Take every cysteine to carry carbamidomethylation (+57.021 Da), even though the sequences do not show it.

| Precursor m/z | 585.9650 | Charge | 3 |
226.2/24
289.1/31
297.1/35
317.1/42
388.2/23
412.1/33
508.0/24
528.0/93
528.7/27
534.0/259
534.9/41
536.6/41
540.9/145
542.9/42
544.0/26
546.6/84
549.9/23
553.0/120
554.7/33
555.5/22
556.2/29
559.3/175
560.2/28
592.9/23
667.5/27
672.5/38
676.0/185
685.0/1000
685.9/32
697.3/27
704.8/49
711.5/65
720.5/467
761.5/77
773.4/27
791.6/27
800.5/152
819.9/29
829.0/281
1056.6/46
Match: VGCAPSKGPETLFAGHK
Conf.: very high
Alternatives: none close
PTMs: only the fixed ones
Monoisotopic mass: 1754.8774 Da
Matched intensity: 80%
Bonds covered: 10 of 16
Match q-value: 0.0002
Precursor neutral mass: 1754.873 Da
Stretches of unproven order: P5-S6, G8-E10, A14-K17
Ion assignments: {"a3+": 289.1, "b3+": 317.1, "b4+": 388.2, "y4+": 412.1, "y15-H2O+++": 528.0, "y10++": 528.7, "b11-H2O++ or y15+++": 534.0, "b11++": 542.9, "y16+++": 553.0, "y5+": 559.3, "y5+ M+1": 560.2, "y11++": 592.9, "y13-H2O++": 676.0, "y13++": 685.0, "y14-H2O++": 711.5, "y14++": 720.5, "y7+": 773.4, "y15++": 800.5, "y16-H2O++": 819.9, "y16++": 829.0, "y10+": 1056.6}

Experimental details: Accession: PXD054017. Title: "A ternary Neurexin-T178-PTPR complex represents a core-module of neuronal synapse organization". Species listed for the study: Mus musculus and Rattus norvegicus. Conditions of this sample: material: brain membrane fraction; treatment: affinity purification with anti-NRX1-3; method: Orbitrap Elite, CID top10. Protein digestion was performed with trypsin. Fragmentation mode: CID. Fragment m/z values are accurate only to about 0.5.